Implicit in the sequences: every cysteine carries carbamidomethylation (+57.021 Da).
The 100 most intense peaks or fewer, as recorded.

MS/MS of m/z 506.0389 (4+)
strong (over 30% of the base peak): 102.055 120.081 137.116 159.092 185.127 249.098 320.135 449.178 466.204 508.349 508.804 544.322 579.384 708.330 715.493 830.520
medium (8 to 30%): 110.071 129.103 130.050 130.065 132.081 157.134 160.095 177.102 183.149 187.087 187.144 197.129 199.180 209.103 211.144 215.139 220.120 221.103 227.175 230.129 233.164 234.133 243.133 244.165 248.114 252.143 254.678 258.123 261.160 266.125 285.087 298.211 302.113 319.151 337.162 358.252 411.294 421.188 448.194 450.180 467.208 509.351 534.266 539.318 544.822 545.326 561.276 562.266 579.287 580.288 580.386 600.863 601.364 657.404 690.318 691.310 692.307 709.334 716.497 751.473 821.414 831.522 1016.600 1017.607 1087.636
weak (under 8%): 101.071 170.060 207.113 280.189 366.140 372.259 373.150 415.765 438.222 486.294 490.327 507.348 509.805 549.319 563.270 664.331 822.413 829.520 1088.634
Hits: {"QHAEIEILAWDK(+8)APILR(+10)": "very strong"}
Mods: a heavy SILAC label on K12 and a heavy SILAC label on R17; Elemental formula: C80[13C]12H147N19[15N]6O25; Theoretical neutral mass: 2020.1225 Da; Mass error: +2.0 ppm; Intensity explained: 76%; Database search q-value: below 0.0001; Protein match: Mediator of DNA damage checkpoint protein 1 (MDC1, Q14676); Protein positions: 74-90; Order not fixed by the main ion series: Q1-H2
Matched peaks: a1+ at 101.071, E immonium at 102.055, H immonium at 110.071, W immonium at 159.092, W immonium isotope at 160.095, int(PI-CO) at 183.149, y1+ at 185.127, int(IL-CO) at 199.180, int(HA) at 209.103, int(PI) at 211.144, int(EI-CO) at 215.139, int(IL) at 227.175, int(AW-CO) at 230.129, int(EI) at 243.133, b2-H2O+ at 248.114, b2-NH3+ at 249.098, int(DK(+8)) at 252.143, y4++ at 254.678, int(AW) at 258.123, b2+ at 266.125, y2+ at 298.211, int(WD) at 302.113, b3-H2O+ at 319.151, b3-NH3+ at 320.135, b3+ at 337.162, y6++ at 358.252, int(AWD) at 373.150, y3+ at 411.294, y7++ at 415.765, int(WDK(+8)) at 438.222, b4-H2O+ at 448.194, b4-NH3+ at 449.178, b4-NH3+ isotope at 450.180, b4+ at 466.204, b4+ isotope at 467.208, y4+ at 508.349, y8++ at 508.804, y4+ isotope at 509.351, y9++ at 544.322, y9++ isotope at 544.822, y9++ 2nd isotope at 545.326, b5-H2O+ at 561.276, b5-NH3+ at 562.266, b5-NH3+ isotope at 563.270, b5+ at 579.287, y5+ at 579.384, y5+ isotope at 580.386, y10++ at 600.863, y10++ isotope at 601.364, y11++ at 657.404, b6-H2O+ at 690.318, b6-NH3+ at 691.310, b6+ at 708.330, b6+ isotope at 709.334, y6+ at 715.493, y6+ isotope at 716.497, b7+ at 821.414, b7+ isotope at 822.413, y7+ at 830.520, y7+ isotope at 831.522, y8+ at 1016.600, y8+ isotope at 1017.607, y9+ at 1087.636, y9+ isotope at 1088.634

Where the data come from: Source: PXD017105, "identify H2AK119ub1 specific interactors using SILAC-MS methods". The analysed material came from Homo sapiens. SILAC-labelled 293T nuclear extract; pull-down with biotinylated H2A or H2AK119ub1 mononucleosomes on streptavidin beads; light and heavy eluates combined, in-gel digested; nano-LC-MS/MS on Easy nLC 1000 with Q Exactive. Recorded for this sample: strain: HEK293T; material: nuclear extract pull-down; extract: mononucleosome pull-down, in-gel digest; bait: H2AK119ub1 mononucleosome and unmodified H2A mononucleosome mixed. The protein sample was treated with trypsin for digestion. Fragmentation by HCD; spectra measured on Q Exactive.